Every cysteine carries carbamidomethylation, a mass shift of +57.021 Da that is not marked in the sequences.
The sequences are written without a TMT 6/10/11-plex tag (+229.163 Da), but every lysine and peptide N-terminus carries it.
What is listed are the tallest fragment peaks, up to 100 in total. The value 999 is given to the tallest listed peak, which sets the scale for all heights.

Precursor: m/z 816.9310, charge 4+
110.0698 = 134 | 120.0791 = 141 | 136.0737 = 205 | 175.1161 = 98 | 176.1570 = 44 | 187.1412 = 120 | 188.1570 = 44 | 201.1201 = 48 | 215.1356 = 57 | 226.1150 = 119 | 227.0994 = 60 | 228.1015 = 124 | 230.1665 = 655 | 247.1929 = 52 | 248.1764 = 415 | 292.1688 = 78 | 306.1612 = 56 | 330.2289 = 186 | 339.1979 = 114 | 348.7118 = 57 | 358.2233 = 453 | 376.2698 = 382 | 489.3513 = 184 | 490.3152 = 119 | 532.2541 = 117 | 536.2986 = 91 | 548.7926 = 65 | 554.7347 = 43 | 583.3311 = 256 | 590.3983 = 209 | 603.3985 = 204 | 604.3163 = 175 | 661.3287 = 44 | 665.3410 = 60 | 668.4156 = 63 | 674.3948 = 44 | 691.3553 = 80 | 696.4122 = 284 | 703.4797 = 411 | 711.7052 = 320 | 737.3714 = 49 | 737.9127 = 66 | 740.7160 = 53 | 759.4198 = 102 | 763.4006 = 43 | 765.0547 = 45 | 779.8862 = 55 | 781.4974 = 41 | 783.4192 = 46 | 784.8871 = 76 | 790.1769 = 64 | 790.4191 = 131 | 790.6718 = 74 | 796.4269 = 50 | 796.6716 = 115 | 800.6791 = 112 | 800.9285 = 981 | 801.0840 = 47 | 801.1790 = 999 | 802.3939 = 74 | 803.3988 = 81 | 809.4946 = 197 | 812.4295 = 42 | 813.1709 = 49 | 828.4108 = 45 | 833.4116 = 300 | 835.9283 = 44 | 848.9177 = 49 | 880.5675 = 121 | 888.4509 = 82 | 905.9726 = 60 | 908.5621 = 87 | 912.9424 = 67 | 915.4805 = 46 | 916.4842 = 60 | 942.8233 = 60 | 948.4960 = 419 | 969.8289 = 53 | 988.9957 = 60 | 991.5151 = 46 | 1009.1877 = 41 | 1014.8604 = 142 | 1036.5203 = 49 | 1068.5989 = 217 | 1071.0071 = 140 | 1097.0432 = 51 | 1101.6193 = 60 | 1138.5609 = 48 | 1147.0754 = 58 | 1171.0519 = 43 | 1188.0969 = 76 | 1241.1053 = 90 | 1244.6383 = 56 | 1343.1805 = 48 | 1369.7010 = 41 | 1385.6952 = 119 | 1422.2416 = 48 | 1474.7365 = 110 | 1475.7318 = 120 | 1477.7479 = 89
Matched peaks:
- y1 +K, 376.27
- y2 +I, 489.35
- y3 +T, 590.40
- y4 +L, 703.48
- y7 +SYD, 1068.60
- y9 +WD, 1369.70
- y10^2 +R, 763.40
- y12^2 +RE, 905.97
- y12^3, 604.32
- y16^3, 737.37
- y22^3, 969.83
- b1 +Q, 358.22
- b3 +PQ, 583.33
- b4 +L, 696.41
- b5 +I, 809.49
- b6 +V, 908.56
- b14^2, 948.50
- y16-17^2, 1097.04
- a1, 330.23
- a4, 668.42
- a5, 781.50
- a6, 880.57
- p-64^4, 800.93
- p-18^4, 812.43
- int PQL, 339.20
- imm(Y), 136.07
- cleaved tag, 230.17
- p-64^4 isotope, 801.18
Rank 1: QPQLIVM(+15.99)GNLDRERWDSYDLTIK, probability 99%
Mods: oxidation on M7
Theoretical neutral mass: 3263.7378 Da
Precursor error: -13.1 ppm
Explained intensity: 53%
Bond coverage: 14 of 22
From protein: Protocadherin 1 (Pcdh1, F7BJK1)
Taxon: Mus musculus
Precursor neutral mass: 3263.695 Da
Residues the ladder does not order: P2-Q3, G8-D11, R12-E13, W15-D16, S17-D19

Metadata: The material is from Mus musculus. Sample conditions: run type: fraction series; material: striatum; mixed conditions: vehicle + L-dopa and sitagliptin + L-dopa; fraction: fraction 07. Proteins were cut into peptides with trypsin. Acquisition details: instrument Orbitrap Exploris 240, fragmentation HCD.